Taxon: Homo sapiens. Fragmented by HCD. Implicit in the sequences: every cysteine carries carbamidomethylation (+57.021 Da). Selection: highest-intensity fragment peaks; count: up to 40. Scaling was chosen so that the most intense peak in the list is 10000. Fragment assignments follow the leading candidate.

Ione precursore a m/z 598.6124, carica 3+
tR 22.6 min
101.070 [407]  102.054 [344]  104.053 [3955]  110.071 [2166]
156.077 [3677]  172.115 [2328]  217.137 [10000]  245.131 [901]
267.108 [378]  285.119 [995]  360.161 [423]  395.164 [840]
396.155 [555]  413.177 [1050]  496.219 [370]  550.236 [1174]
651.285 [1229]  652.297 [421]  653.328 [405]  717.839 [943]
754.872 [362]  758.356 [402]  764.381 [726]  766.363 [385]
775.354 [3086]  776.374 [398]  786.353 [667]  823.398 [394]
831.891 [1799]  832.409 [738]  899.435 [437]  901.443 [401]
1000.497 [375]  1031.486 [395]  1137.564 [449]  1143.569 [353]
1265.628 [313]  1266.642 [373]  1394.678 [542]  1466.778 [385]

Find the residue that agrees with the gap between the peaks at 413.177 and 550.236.
The spacing of 137.059 matches histidine (H), whose residue mass is 137.059.

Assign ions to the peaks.
156.077: y1 +H
285.119: y2 +E
413.177: y3 +Q
550.236: y4 +H
651.285: y5 +T
717.839: y11++
775.354: y12++ +D
831.891: y13++ +I
245.131: b2 +MI
360.161: b3 +D
267.108: y2-H2O
395.164: y3-H2O
396.155: y3-NH3
217.137: a2
101.070: immonium Q
102.054: immonium E
104.053: immonium M
110.071: immonium H

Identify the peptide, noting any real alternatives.
MIDERQQELTHQEH
Chance of being right: 0.99
Also possible: n/a